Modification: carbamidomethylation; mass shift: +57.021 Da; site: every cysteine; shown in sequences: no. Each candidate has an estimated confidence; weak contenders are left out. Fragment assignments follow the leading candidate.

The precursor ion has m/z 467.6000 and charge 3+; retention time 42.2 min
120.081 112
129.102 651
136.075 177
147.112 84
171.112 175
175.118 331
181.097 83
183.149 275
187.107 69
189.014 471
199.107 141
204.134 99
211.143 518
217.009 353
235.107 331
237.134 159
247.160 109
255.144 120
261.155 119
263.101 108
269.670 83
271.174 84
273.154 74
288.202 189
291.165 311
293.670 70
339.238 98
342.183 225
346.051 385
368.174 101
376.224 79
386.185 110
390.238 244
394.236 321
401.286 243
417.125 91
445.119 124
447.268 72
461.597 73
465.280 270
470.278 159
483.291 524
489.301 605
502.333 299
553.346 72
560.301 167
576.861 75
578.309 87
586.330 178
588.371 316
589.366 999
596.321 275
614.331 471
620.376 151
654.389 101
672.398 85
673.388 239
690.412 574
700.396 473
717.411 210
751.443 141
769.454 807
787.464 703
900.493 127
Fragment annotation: 175.12 (y1), 288.20 (y2), 401.29 (y3), 502.33 (y4), 589.37 (y5), 690.41 (y6), 787.46 (y7), 394.24 (y7^2+), 273.15 (b3), 483.29 (b5), 614.33 (b6), 271.17 (y2-NH3), 673.39 (y6-NH3), 769.45 (y7-H2O), 900.49 (y8-H2O), 255.14 (b3-H2O), 465.28 (b5-H2O), 596.32 (b6-H2O), 461.60 (prec-H2O^3+), 171.11 (internal-PT-CO), 181.10 (internal-PT-H2O), 183.15 (internal-PL-CO), 199.11 (internal-PT), 211.14 (internal-PL), 339.24 (internal-KPL), 342.18 (internal-PLM), 470.28 (internal-KPLM)
Peptide call: GSKPLMPTSTILR, 0.99
Modifications: none | Elemental formula: C61H109N17O18S | Calculated monoisotopic mass: 1399.7857 Da | Precursor mass error: -5.4 ppm | Taxon: Homo sapiens | Order not fixed by the main ion series: G1-K3, P4-L5

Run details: The sample was taken from Homo sapiens. The protein sample was treated with trypsin for digestion. How were the ions fragmented? By HCD.